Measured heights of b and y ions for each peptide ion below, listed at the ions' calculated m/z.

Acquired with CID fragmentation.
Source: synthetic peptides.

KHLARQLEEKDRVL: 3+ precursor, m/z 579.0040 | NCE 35
231.170 11 y2
380.222 3 y6^2+
387.271 8 y3
488.788 6 b8^2+
502.298 6 y4
553.309 6 b9^2+
617.357 3 b10^2+
630.393 3 y5
674.870 3 b11^2+
678.883 33 y11^2+
735.425 86 y12^2+
759.436 6 y6
803.955 100 y13^2+
888.479 6 y7

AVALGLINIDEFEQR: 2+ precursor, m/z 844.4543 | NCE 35
242.150 1 b3
303.178 5 y2
355.234 5 b4
412.255 6 b5
432.220 12 y3
468.725 3 y7^2+
525.340 29 b6
579.289 23 y4
582.288 1 y9^2+
638.424 27 b7
667.341 2 y11^2+
708.331 15 y5
723.883 30 y12^2+
752.466 12 b8
759.402 21 y13^2+
823.358 52 y6
865.551 20 b9
936.442 23 y7
980.578 8 b10
1050.485 100 y8
1109.620 12 b11
1163.569 47 y9
1256.688 10 b12
1276.653 9 y10
1333.675 24 y11
1385.731 6 b13
1446.759 2 y12
1513.790 3 b14

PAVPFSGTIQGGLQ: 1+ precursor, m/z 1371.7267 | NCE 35
502.262 2 y5
599.319 1 b6
615.346 1 y6
656.340 2 b7
757.388 2 b8
773.415 2 y8
860.447 6 y9
870.472 9 b9
998.531 16 b10
1055.552 5 b11
1104.568 100 y11
1112.573 7 b12
1203.637 12 y12
1225.658 40 b13

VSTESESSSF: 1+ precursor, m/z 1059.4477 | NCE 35
427.182 11 y4
504.230 5 b5
556.225 50 y5
633.273 84 b6
643.257 39 y6
720.305 37 b7
772.300 66 y7
807.337 66 b8
873.347 53 y8
894.369 100 b9
960.379 16 y9

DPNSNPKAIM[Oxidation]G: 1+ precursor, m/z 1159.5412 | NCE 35
528.205 2 b5
632.344 15 y6
746.387 2 y7
753.353 3 b7
824.390 9 b8
833.419 4 y8
937.474 25 b9
947.461 8 y9
1044.514 100 y10
1084.509 7 b10

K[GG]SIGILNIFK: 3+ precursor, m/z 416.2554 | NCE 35
147.113 6 y1
222.134 1 b3^2+
250.645 1 b4^2+
261.158 12 y4^2+
294.181 30 y2
307.187 21 b5^2+
317.700 77 y5^2+
330.177 9 b2
363.729 52 b6^2+
374.242 15 y6^2+
402.753 38 y7^2+
407.265 24 y3
420.751 1 b7^2+
443.261 32 b3
459.295 6 y8^2+
477.293 18 b8^2+
500.283 55 b4
502.811 2 y9^2+
521.308 100 y4
550.827 20 b9^2+
613.367 75 b5
634.392 79 y5
726.451 7 b6
747.476 4 y6
804.498 16 y7
840.494 3 b7

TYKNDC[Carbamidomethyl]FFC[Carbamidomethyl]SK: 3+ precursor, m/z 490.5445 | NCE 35
234.145 2 y2
265.118 8 b2
271.126 3 y4^2+
311.645 3 b5^2+
344.660 8 y5^2+
391.661 10 b6^2+
393.213 1 b3
394.175 10 y3
424.675 5 y6^2+
465.195 9 b7^2+
482.189 2 y7^2+
507.256 1 b4
538.729 1 b8^2+
539.210 1 y8^2+
541.244 40 y4
603.258 100 y9^2+
622.283 4 b5
684.789 24 y10^2+
688.312 24 y5
782.314 7 b6
848.343 2 y6
929.382 2 b7